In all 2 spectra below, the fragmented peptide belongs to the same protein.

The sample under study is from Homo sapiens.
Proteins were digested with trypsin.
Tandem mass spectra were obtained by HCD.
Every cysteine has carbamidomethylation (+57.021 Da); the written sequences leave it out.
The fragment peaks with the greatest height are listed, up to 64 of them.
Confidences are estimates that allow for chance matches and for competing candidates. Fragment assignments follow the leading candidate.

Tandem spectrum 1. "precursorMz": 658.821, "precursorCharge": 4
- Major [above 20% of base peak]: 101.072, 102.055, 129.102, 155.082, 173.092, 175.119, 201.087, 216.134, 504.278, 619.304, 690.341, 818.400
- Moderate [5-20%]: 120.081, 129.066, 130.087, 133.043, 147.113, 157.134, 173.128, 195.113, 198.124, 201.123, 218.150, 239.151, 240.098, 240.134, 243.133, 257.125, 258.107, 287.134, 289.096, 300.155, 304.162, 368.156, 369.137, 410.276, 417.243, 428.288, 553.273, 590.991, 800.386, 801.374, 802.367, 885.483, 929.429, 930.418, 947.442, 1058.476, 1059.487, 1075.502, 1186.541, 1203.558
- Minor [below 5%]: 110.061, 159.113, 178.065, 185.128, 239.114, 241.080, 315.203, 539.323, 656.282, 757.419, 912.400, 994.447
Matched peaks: 175.119 [y1+] | 304.162 [y2+] | 417.243 [y3+] | 504.278 [y4+] | 619.304 [y5+] | 690.341 [y6+] | 818.400 [y7+] | 947.442 [y8+] | 1075.502 [y9+] | 1203.558 [y10+] | 201.087 [b2+] | 300.155 [b3+] | 287.134 [y2-NH3+] | 800.386 [y7-H2O+] | 801.374 [y7-NH3+] | 929.429 [y8-H2O+] | 930.418 [y8-NH3+] | 1058.476 [y9-NH3+] | 1186.541 [y10-NH3+] | 994.447 [y16-NH3++] | 173.092 [a2+] | 173.128 [int. SL-CO] | 198.124 [int. SK-H2O] | 201.123 [int. SL] | 216.134 [int. SK] | 240.098 [int. EQ-H2O] | 243.133 [int. LE] | 257.125 [int. QQ] | 258.107 [int. EQ] | 289.096 [int. QC] | 315.203 [int. VSK] | 428.288 [int. VSKL] | 101.072 [immonium Q] | 102.055 [immonium E] | 133.043 [immonium C(cam)] | 1059.487 [y9-NH3+ isotope]
Putative peptide: AEVSKLEQQCQKQQEQADSLER 0.99

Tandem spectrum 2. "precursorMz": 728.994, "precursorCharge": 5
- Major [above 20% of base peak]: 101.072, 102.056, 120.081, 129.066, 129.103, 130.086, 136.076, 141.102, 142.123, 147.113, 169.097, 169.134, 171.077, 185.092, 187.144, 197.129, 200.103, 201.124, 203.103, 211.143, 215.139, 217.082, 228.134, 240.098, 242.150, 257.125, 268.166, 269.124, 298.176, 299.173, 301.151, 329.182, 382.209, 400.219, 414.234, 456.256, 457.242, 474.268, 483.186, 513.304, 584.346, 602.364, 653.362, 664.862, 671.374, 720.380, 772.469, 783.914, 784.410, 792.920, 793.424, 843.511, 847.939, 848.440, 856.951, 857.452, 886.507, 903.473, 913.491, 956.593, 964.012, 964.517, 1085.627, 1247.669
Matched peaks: 147.113 [y1+] | 474.268 [y4+] | 602.364 [y5+] | 772.469 [y7+] | 843.511 [y8+] | 956.593 [y9+] | 1085.627 [y10+] | 664.862 [y12++] | 792.920 [y14++] | 856.951 [y15++] | 913.491 [y16++] | 964.012 [y17++] | 215.139 [b2+] | 414.234 [b4+] | 513.304 [b5+] | 584.346 [b6+] | 671.374 [b7+] | 129.103 [y1-H2O+] | 130.086 [y1-NH3+] | 201.124 [y2-NH3+] | 329.182 [y3-NH3+] | 456.256 [y4-H2O+] | 457.242 [y4-NH3+] | 720.380 [y13-NH3++] | 783.914 [y14-H2O++] | 784.410 [y14-NH3++] | 847.939 [y15-H2O++] | 848.440 [y15-NH3++] | 197.129 [b2-H2O+] | 268.166 [b3-H2O+] | 653.362 [b7-H2O+] | 187.144 [a2+] | 129.066 [int. AG] | 185.092 [int. TT-H2O] | 200.103 [int. AQ] | 203.103 [int. TT] | 217.082 [int. SE] | 228.134 [int. QV] | 242.150 [int. IQ] | 257.125 [int. QQ] | 299.173 [int. AQV] | 301.151 [int. TAQ] | 400.219 [int. TAQV] | 101.072 [immonium Q] | 102.056 [immonium E] | 793.424 [y14++ isotope] | 857.452 [y15++ isotope] | 964.517 [y17++ isotope]
Putative peptide: LTAQVASLTSELTTLNATIQQQDQELAGLKQQAK 0.99

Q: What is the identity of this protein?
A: Nuclear mitotic apparatus protein 1 (NUMA1, Q14980).